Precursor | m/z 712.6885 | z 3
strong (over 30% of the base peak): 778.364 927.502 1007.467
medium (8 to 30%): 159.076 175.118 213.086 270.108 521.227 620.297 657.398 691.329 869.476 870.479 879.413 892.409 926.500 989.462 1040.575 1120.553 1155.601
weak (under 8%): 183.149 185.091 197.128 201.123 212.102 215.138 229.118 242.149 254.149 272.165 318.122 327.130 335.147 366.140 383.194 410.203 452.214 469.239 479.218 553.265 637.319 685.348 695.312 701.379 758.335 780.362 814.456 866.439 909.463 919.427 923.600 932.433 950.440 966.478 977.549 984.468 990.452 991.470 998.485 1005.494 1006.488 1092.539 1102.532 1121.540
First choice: GTLSSNIQNTIGATSAVWC[Carbamidomethyl]R
Conf.: very high
Elemental formula: C89H146N28O31S
Monoisotopic mass: 2135.0430 Da
Precursor mass error: +0.3 ppm
Explained intensity: 48%
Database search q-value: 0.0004
Fragment assignments:
m/z 1007.467: y9
m/z 778.364: y6
m/z 620.297: y4
m/z 521.227: y3
m/z 691.329: y5
m/z 879.413: y7
m/z 175.118: y1
m/z 989.462: y9-H2O
m/z 159.076: b2
m/z 1120.553: y10
m/z 950.440: y8
m/z 254.149: b3-H2O
m/z 990.452: y9-NH3
m/z 201.123: int LS
m/z 335.147: y2
m/z 242.149: int IQ
m/z 998.485: b10-H2O
m/z 1102.532: y10-H2O
m/z 197.128: int TL-H2O
m/z 932.433: y8-H2O
m/z 318.122: y2-NH3
m/z 215.138: int TL

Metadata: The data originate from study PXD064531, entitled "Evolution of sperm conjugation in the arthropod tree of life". Sample conditions: organism: Cuerna striata; material: spermatostyles (pooled from several males); extract: SDS-PAGE gel slice, in-gel tryptic digest; fraction: gel slice 2. The digesting enzyme was trypsin. Data acquired on Orbitrap Fusion Lumos.